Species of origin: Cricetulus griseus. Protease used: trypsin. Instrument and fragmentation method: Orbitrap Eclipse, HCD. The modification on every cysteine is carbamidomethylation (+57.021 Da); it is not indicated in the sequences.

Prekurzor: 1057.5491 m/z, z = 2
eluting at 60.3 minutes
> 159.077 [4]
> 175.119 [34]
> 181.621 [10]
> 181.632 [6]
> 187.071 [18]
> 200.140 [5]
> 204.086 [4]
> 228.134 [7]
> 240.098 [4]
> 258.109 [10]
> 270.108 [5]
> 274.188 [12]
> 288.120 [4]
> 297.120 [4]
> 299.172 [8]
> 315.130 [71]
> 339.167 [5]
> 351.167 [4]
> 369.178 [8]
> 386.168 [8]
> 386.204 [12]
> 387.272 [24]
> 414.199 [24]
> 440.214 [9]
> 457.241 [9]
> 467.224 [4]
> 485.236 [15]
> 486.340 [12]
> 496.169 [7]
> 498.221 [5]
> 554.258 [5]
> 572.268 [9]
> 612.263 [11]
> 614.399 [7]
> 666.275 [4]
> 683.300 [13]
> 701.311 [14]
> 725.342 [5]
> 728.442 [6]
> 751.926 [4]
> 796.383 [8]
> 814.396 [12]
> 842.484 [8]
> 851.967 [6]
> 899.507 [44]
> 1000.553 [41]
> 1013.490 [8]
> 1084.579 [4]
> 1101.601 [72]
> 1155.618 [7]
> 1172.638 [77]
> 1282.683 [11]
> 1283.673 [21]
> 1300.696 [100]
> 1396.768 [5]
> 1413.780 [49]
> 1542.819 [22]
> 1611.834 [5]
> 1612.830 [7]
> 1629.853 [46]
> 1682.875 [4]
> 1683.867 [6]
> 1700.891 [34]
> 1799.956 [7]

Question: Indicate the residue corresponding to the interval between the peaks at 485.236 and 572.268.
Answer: Spacing 87.032 -> serine (S), residue mass 87.032.

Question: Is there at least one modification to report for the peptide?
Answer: The answer is no.

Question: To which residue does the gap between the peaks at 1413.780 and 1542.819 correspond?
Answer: Gap of 129.039 observed, consistent with residue mass 129.043 for glutamate (E).

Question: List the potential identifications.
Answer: GEQVASEIQATTGNNQVLVR
Posterior probability: 99%
Competing matches: n/a

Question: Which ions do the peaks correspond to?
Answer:
159.077 → a2+
175.119 → y1+
187.071 → b2+
200.140 → int QV-CO
228.134 → int QV
240.098 → int EQ-H2O
258.109 → int EQ
270.108 → int ASE-H2O
274.188 → y2+
288.120 → int ASE
297.120 → b3-H2O+
299.172 → int QVA
315.130 → b3+
386.204 → a4+
387.272 → y3+
414.199 → b4+
457.241 → a5+
467.224 → b5-H2O+
485.236 → b5+
486.340 → y4+
554.258 → b6-H2O+
572.268 → b6+
614.399 → y5+
683.300 → b7-H2O+
701.311 → b7+
728.442 → y6+
796.383 → b8-H2O+
814.396 → b8+
842.484 → y7+
899.507 → y8+
1000.553 → y9+
1013.490 → b10+
1084.579 → y10-NH3+
1101.601 → y10+
1155.618 → y11-NH3+
1172.638 → y11+
1282.683 → y12-H2O+
1283.673 → y12-NH3+
1300.696 → y12+
1413.780 → y13+
1542.819 → y14+
1611.834 → y15-H2O+
1612.830 → y15-NH3+
1629.853 → y15+
1682.875 → y16-H2O+
1683.867 → y16-NH3+
1700.891 → y16+
1799.956 → y17+

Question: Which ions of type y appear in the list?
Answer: y1, y2, y3, y4, y5, y6, y7, y8, y9, y10, y11, y12, y13, y14, y15, y16 and y17.

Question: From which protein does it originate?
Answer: Vesicle transport through interaction with t-SNAREs-like 1B (I79_004066, G3H1L7), residues 105 to 124.

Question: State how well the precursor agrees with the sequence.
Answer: +3.4 ppm, based on a calculated m/z of 1057.5455.

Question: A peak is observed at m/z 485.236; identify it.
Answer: The ion observed at m/z 485.236 is b5+. It represents the first 5 residues (GEQVA), charge 1+.